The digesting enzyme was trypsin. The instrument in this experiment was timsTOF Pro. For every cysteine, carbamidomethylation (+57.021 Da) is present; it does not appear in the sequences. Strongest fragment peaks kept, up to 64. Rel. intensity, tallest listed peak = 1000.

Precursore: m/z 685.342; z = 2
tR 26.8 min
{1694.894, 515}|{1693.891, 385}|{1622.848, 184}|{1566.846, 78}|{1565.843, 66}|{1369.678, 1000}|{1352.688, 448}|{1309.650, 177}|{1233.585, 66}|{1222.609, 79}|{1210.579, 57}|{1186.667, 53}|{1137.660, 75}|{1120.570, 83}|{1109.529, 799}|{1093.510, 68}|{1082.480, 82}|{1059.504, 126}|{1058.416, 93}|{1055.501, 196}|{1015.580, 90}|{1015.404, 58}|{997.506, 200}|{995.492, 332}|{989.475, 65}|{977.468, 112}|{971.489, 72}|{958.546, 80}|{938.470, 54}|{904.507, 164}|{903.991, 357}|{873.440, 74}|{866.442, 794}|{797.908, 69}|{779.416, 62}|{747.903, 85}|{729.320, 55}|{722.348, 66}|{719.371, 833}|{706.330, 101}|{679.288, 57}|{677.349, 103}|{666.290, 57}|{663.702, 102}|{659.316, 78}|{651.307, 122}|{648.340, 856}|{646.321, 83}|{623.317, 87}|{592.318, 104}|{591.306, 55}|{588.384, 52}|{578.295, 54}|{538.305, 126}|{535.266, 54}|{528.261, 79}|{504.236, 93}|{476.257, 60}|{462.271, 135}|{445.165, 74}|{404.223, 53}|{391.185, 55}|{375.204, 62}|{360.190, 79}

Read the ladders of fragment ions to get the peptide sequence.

Precursor m/z 685.342, charge 2+, neutral mass 1368.669 Da.

y ladder, read from the C-terminal end, beginning with water plus a proton (19.018):
y(n) 462.271: +443.253 = an unread stretch
y(n) 591.306: +129.035 = E
y(n) 648.340: +57.034 = G
y(n) 719.371: +71.031 = A
y(n) 866.442: +147.071 = F
y(n) 995.492: +129.050 = E
y(n) 1109.529: +114.037 = N
y(n) 1222.609: +113.080 = L/I
Last y -> MH+ (whole peptide): 147.07 = F

Start at 1.007 (a proton) and follow the b series from the N-terminus:
b(n) 375.204: +374.197 = an unread stretch
b(n) 504.236: +129.032 = E
b(n) 651.307: +147.071 = F
b(n) 722.348: +71.041 = A

Reading, N- to C-terminus: FLNEFAGE(443.253 Da) (unresolved stretches are given as masses). I and L are not distinguished.

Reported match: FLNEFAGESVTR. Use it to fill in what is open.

443.253: SVTR, 443.249 by calculation
Whole peptide: calculated 1368.667 Da, measured 1368.669.

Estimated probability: 99%
Peaks accounted for: prec 1369.678, y6 648.340, y7 719.371, y10 1109.529, y8 866.442, y9 995.492, y4 462.271, b5 651.307, y9-H2O 977.468, b4 504.236, a5 623.317, y11 1222.609, y7^2 360.190, b6 722.348, b3 375.204, y5 591.306
Likely interfering peptide: M[Oxidation]VIAGAGAVDHSQLVELAQK (3+), giving y9 1015.580, y15 1565.843, y16 1622.848, y17 1693.891